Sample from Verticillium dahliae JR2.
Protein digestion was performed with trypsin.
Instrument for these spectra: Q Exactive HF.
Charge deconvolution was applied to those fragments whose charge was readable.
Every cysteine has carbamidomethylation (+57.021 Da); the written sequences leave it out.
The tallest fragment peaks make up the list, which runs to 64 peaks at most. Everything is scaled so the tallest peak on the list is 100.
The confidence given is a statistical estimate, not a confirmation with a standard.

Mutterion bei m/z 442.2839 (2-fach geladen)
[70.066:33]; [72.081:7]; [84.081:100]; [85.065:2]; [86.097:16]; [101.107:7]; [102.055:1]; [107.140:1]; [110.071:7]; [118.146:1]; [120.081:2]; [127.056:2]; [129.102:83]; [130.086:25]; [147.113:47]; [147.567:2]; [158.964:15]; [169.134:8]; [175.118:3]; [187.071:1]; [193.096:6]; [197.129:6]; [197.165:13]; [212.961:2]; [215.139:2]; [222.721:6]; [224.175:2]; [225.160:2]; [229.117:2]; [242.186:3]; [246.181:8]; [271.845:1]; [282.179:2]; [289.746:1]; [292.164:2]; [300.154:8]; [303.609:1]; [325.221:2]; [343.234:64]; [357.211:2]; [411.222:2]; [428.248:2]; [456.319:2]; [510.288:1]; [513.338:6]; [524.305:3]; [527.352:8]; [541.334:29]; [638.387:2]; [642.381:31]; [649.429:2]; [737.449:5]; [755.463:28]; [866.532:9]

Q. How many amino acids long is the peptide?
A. Its length is 8 residues.

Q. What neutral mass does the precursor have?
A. The calculation (m/z − 1.00728) × 2 returns 882.553 Da.

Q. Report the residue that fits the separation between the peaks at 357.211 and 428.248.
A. The spacing of 71.037 matches alanine (A), whose residue mass is 71.037.

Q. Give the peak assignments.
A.
- 147.113: y1+
- 246.181: y2+
- 343.234: y3+
- 456.319: y4+
- 527.352: y5+
- 642.381: y6+
- 755.463: y7+
- 242.186: b2+
- 357.211: b3+
- 428.248: b4+
- 541.334: b5+
- 638.387: b6+
- 737.449: b7+
- 129.102: y1-H2O+
- 130.086: y1-NH3+
- 325.221: y3-H2O+
- 224.175: b2-H2O+
- 225.160: b2-NH3+
- 411.222: b4-NH3+
- 524.305: b5-NH3+
- 101.107: a1+
- 513.338: a5+
- 169.134: internal-PV-CO
- 187.071: internal-DA
- 197.129: internal-PV
- 229.117: internal-LD
- 282.179: internal-ALP
- 300.154: internal-LDA
- 70.066: P immonium
- 72.081: V immonium
- 84.081: K-NH3 immonium
- 86.097: L/I immonium

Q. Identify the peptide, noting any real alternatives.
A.
1. KLDALPVK 0.99

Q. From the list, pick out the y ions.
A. y1, y2, y3, y4, y5, y6 and y7.